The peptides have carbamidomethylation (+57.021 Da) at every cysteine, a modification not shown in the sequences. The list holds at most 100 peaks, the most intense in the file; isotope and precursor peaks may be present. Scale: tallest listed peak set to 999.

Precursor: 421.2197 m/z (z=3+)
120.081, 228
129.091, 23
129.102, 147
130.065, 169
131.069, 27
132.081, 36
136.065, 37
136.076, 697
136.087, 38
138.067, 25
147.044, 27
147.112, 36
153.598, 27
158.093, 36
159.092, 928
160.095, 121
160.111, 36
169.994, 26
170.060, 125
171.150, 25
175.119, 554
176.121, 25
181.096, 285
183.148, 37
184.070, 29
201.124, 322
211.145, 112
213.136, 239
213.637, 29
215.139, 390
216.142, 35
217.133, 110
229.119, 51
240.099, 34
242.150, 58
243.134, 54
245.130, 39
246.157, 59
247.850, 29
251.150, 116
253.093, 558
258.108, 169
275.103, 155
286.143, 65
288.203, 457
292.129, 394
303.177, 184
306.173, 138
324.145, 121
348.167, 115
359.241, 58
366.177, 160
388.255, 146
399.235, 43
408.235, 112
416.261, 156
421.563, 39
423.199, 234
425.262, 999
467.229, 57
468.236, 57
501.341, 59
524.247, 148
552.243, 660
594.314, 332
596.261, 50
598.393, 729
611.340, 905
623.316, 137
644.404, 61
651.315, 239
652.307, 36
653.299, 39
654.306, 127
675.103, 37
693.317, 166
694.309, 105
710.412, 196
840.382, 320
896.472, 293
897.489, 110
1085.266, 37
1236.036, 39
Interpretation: HDIGEVWHLR, probability 0.99
Modifications: none | Chemical formula: C57H84N18O15 | Error: +0.7 ppm | Matched intensity: 56% | Backbone bonds with an ion: 8 of 9 | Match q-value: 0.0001 | Residues whose order the peaks leave open: H1-D2
Interpreted peaks:
y1-NH3 158.093
imm. W 159.092
imm. W isotope 160.095
y1 175.119
y1 isotope 176.121
internal-DI-CO 201.124
y3++ 213.136
y3++ isotope 213.637
internal-DI 229.119
internal-HL 251.150
b2 253.093
y2 288.203
y4++ 306.173
internal-WH 324.145
b3-H2O 348.167
b3 366.177
y3-NH3 408.235
b4 423.199
y3 425.262
a5 524.247
b5 552.243
y4-NH3 594.314
y4 611.340
a6 623.316
b6 651.315
y5 710.412
y7 896.472

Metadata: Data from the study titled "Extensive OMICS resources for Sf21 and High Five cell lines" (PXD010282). Species in the dataset: Spodoptera frugiperda and Trichoplusia ni. Conditions of this sample: strain: High Five; material: cells; extract: tryptic peptides, high pH reversed-phase prefractionated; method: MaxQuant Andromeda peak list, HCD FTMS. Enzyme: trypsin. These are deconvoluted peaks, so an ion of higher charge, the precursor included, can appear at its 1+ m/z.